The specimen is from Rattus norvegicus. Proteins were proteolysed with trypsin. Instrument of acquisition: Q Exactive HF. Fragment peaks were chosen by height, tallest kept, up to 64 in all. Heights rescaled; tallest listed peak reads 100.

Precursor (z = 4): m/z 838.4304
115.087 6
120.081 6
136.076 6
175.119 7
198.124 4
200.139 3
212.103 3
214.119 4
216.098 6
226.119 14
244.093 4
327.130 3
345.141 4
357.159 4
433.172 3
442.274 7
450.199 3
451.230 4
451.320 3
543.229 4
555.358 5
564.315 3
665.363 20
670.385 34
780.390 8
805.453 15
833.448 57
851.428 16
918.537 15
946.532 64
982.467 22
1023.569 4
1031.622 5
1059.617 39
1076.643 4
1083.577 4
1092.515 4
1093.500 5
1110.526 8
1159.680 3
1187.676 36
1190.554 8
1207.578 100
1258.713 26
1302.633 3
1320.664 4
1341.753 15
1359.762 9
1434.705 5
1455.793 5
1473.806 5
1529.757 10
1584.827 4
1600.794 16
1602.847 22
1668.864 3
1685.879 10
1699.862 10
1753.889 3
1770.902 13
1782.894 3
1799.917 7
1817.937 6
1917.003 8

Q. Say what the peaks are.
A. y1 = 175.119, y3 = 451.230, y3^2 = 226.119, y4 = 564.315, y5 = 665.363, y6 = 780.390, y7 = 851.428, y8 = 982.467, y9 = 1110.526, y10 = 1207.578, y11 = 1320.664, y12 = 1434.705, b1 = 442.274, b2 = 555.358, b3 = 670.385, b4 = 833.448, b5 = 946.532, b6 = 1059.617, b7 = 1187.676, b8 = 1258.713, b9 = 1359.762, b10 = 1473.806, b11 = 1602.847, b13 = 1817.937, b14 = 1917.003, y9-H2O = 1092.515, y9-NH3 = 1093.500, y10-NH3 = 1190.554, b9-H2O = 1341.753, b10-H2O = 1455.793, b11-H2O = 1584.827, b12-H2O = 1685.879, b13-H2O = 1799.917, a4 = 805.453, a5 = 918.537, a6 = 1031.622, a7 = 1159.680, int(NV) = 214.119, int(TN) = 216.098, int(NE) = 244.093, int(TNE-H2O) = 327.130, int(TNE) = 345.141, int(PQM) = 357.159, immonium F = 120.081, immonium Y = 136.076

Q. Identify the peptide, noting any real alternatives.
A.
- [+304.2071]-HLDYLIQATNETNVNIPQMADTLFER (0.99)